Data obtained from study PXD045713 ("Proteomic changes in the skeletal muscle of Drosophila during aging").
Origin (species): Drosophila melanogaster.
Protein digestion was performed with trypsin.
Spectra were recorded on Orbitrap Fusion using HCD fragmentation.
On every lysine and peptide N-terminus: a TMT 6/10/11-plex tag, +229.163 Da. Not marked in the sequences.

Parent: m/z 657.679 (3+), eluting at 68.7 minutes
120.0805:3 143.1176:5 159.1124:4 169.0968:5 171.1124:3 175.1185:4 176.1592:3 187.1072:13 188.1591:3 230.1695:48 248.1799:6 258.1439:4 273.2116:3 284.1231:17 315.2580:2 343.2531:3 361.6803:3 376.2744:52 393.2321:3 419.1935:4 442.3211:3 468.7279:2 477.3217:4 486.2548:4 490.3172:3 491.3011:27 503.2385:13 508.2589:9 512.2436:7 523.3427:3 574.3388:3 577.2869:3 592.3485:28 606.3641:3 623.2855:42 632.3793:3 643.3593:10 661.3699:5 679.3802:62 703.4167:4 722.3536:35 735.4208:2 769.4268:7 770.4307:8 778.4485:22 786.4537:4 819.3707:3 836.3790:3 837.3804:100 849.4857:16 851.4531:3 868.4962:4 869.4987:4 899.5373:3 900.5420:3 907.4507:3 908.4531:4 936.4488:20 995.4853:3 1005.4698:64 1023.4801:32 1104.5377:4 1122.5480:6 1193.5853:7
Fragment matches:
143.1176,int VA-CO
159.1124,int VS-CO
169.0968,int VS-H2O
171.1124,int VA
187.1072,int VS
230.1695,whole tag
258.1439,int SVA
376.2744,y1
393.2321,b1
491.3011,y2
508.2589,b2
574.3388,y3-H2O
592.3485,y3
623.2855,b3
661.3699,y4-H2O
679.3802,y4
722.3536,b4
778.4485,y5
819.3707,b5-H2O
837.3804,b5
849.4857,y6
908.4531,a6
936.4488,b6
995.4853,a7
1005.4698,b7-H2O
1023.4801,b7
1104.5377,b8-H2O
1122.5480,b8
1193.5853,b9
ID: YDDVDVSVAVSTDK, near certain
Modifications: only the fixed ones; Monoisotopic mass: 1970.0250 Da; Matched intensity: 80%; Bonds covered: 13 of 13; Order not fixed by the main ion series: none
Probable co-eluting peptide: ITTSAM(ox)LHVYETK, 3+, precursor 656.70. Ions: y2 477.3217, y3 606.3641, b4 632.3793, b5 703.4167, y4 769.4268, y5 868.4962